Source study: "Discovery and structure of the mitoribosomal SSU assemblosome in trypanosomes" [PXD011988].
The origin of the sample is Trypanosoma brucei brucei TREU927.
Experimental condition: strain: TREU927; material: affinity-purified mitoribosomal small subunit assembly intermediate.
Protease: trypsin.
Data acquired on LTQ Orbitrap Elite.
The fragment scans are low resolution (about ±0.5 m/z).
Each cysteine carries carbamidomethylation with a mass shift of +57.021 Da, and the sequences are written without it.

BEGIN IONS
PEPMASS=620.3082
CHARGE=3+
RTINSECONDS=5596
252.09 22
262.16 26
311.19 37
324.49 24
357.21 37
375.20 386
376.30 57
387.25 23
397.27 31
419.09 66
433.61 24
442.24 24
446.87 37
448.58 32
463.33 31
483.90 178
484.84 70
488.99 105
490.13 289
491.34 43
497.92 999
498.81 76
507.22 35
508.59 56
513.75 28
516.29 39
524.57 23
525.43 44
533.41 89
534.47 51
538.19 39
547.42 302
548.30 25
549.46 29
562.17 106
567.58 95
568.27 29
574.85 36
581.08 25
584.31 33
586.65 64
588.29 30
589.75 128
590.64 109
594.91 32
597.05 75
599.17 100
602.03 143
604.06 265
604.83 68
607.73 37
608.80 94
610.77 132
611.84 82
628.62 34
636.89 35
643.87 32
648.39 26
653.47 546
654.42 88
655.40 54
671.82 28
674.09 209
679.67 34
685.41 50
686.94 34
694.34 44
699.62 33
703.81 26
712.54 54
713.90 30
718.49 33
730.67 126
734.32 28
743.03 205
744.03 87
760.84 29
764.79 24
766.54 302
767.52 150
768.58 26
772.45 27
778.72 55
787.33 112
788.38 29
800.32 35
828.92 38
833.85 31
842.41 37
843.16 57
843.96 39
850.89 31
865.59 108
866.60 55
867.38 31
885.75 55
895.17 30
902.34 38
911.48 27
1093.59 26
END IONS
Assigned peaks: y2 (262.16), y3 (375.20), y4 (490.13), y5 (653.47), y6 (766.54), y7 (865.59), y11(2+) (674.09), y12(2+) (730.67), y13(2+) (787.33), b9(2+) (497.92), b10 (1093.59), b10(2+) (547.42), b11(2+) (604.06), b13(2+) (743.03), b9-H2O(2+) (488.99), y3 iso1 (376.30), y5 iso1 (654.42), y6 iso1 (767.52), y7 iso1 (866.60)
Suggested sequence: ASQLLGWAEVLYDLSR plus a potassium ion in place of a proton (+37.956 Da), site not determined
Conf.: strong, 90%
Precursor neutral mass: 1857.903 Da